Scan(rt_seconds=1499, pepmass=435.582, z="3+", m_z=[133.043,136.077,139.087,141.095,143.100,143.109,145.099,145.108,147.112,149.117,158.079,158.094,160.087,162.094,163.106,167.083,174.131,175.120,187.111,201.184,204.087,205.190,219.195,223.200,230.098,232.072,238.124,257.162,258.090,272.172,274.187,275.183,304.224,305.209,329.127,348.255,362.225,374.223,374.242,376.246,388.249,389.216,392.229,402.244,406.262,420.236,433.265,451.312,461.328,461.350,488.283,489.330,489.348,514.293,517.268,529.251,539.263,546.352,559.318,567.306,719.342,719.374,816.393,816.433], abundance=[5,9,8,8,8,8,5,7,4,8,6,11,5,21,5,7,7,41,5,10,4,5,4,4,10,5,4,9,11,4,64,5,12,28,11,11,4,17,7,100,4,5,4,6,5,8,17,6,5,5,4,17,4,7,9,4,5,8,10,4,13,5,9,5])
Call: [+304.2054]-ALPC[+57.0215]AVDVR, probability 90%
Chemical formula: C49[13C]7H97N16[15N]O16S | Calculated monoisotopic mass: 1303.7225 Da | Explained intensity: 48% | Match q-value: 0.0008 | From protein: Hydroxysteroid dehydrogenase-like protein 2 (HSDL2, A0ABI7WWQ2) | Protein positions: 70-78 | Protein's organism: Felis catus | Residues whose order the peaks leave open: none
Fragment annotation: 175.120 y1 +R | 274.187 y2 +V | 389.216 y3 +D | 488.283 y4 +V | 559.318 y5 +A | 719.342 y6 +C[+57.0215] | 816.393 y7 +P | 376.246 b1 +[+304.2054]-A | 489.330 b2 +L | 158.094 y1-NH3 | 257.162 y2-NH3 | 348.255 a1 | 232.072 internal C[+57.0215]A | 258.090 internal PC[+57.0215] | 329.127 internal PC[+57.0215]A | 133.043 imm C(cam)

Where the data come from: The origin of the sample is Felis catus. The sample: time: 7 days post-infection. The peptides come from proteins digested with trypsin. The peptides were measured on TripleTOF 5600.